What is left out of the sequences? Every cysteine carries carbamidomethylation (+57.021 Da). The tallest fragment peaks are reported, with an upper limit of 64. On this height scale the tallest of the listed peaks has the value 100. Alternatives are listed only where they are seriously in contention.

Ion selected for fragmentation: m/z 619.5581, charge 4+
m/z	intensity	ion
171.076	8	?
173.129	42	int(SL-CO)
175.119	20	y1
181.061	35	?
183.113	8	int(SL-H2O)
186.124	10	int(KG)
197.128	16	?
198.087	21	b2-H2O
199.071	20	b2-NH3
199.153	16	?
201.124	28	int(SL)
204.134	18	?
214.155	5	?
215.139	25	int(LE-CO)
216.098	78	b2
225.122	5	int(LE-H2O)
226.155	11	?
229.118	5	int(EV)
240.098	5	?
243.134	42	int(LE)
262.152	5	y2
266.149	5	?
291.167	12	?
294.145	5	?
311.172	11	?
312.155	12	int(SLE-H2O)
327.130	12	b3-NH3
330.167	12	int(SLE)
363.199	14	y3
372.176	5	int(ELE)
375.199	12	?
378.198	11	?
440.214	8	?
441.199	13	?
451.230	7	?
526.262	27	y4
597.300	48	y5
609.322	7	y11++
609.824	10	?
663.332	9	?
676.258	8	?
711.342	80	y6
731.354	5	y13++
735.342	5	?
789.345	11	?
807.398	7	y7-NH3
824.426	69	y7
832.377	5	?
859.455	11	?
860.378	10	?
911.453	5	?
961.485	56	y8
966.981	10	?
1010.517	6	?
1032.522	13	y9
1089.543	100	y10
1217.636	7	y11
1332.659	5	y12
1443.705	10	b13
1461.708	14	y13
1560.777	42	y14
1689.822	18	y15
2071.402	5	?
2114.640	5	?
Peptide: SQQSLELEVEDKGAHLNAYTSR
Est. probability: 99%
PTMs: none | Calculated monoisotopic mass: 2474.2037 Da | Matched intensity: 75% | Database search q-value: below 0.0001 | Taxon: Schistosoma mansoni | Neutral mass: 2474.203 Da | Order taken from the database: S1-Q2, Q3-L7

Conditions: This one is from Schistosoma mansoni. Digest: trypsin.